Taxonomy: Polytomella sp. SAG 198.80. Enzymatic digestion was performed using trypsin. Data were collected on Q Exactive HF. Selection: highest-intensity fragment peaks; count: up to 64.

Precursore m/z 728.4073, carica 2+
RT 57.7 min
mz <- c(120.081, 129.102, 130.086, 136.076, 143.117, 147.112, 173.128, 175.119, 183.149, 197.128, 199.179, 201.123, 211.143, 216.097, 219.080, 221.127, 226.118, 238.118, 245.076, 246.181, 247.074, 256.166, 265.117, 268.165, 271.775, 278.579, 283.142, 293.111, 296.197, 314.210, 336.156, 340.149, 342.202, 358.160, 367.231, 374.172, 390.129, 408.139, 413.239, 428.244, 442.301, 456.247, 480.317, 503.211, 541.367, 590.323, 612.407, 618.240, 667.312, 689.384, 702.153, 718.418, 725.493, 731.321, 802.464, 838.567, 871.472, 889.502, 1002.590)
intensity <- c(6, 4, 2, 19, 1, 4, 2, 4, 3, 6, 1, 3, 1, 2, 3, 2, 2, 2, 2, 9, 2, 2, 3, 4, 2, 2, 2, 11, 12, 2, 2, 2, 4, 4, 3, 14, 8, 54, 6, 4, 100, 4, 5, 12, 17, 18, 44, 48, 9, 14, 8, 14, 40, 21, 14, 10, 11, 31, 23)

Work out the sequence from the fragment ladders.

Precursor m/z 728.4073, charge 2+, neutral mass 1454.800 Da.

Stepping through the y ions from the C-terminus, beginning from water plus a proton (19.018):
y1 147.112: +128.094 = K
y2 246.181: +99.069 = V
y4 442.301: +196.120 = possibly P + V (order not shown)
y5 541.367: +99.066 = V
y6 612.407: +71.040 = A
y7 725.493: +113.086 = L/I
y8 838.567: +113.074 = L/I
What remains between the final y ion and the whole peptide (MH+)? 617.24 = residues left unassigned

b series read N-terminus first; origin at a proton (1.007):
b? 374.172: +373.165 = residues left unassigned
b? 503.211: +129.039 = E
b? 618.240: +115.029 = D
b? 731.321: +113.081 = L/I

The steps fix <373.165>EDLLAV<196.120>VK, where a mass stands for residues that they leave open. L is written for L/I.

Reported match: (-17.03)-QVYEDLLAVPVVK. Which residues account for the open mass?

Gap 373.165 -> (-17.03)-QVY (373.164)
Gap 196.120 -> PV (196.121)
Its calculated mass is 1454.802 Da, and the precursor gives 1454.800.

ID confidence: very strong, 99%
Ion assignments:
129.102 → y1-18
130.086 → y1-17
136.076 → Y immonium
147.112 → y1
197.128 → internal VP
245.076 → internal ED
246.181 → y2
265.117 → internal YE-28
268.165 → internal AVP
293.111 → internal YE
296.197 → internal VPV
340.149 → internal EDL-18
342.202 → internal DLL
358.160 → internal EDL
367.231 → internal AVPV
374.172 → b3
390.129 → internal YED-18
408.139 → internal YED
413.239 → internal DLLA
442.301 → y4
503.211 → b4
541.367 → y5
612.407 → y6
618.240 → b5
725.493 → y7
731.321 → b6
838.567 → y8